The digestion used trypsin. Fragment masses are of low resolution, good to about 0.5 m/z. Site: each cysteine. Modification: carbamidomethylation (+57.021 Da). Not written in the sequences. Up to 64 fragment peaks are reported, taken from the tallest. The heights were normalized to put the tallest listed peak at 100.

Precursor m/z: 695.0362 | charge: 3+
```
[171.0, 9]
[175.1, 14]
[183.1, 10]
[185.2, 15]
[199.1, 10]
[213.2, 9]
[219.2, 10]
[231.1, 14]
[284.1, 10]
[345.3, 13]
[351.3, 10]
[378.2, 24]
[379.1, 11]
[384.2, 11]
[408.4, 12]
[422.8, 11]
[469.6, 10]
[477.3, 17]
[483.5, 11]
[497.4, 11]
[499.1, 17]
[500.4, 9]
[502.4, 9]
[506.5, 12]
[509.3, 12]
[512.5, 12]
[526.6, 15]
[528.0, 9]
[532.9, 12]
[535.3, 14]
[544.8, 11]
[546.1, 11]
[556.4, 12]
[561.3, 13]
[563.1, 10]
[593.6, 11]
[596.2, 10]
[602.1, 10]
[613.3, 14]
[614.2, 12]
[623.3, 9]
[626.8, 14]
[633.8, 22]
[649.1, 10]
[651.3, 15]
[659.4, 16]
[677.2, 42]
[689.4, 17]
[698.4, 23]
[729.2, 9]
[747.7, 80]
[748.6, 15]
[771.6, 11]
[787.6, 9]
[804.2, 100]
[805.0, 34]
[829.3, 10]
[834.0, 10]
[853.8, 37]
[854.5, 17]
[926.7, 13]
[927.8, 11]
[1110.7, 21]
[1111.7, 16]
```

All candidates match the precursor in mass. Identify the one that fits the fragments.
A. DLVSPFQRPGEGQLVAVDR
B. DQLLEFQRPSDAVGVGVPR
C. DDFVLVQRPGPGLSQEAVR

C; DDFVLVQRPGPGLSQEAVR. Matched b and y ions stand at 8 for A, 2 for B and 15 for C.

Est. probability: 99%
Fragment assignments: {"y1": 175.1, "b2": 231.1, "y3": 345.3, "b3": 378.2, "b4": 477.3, "y12^2": 633.8, "y6 or b6": 689.4, "y14^2": 747.7, "y15^2": 804.2, "y16^2": 853.8, "y11": 1110.7, "y11+i": 1111.7}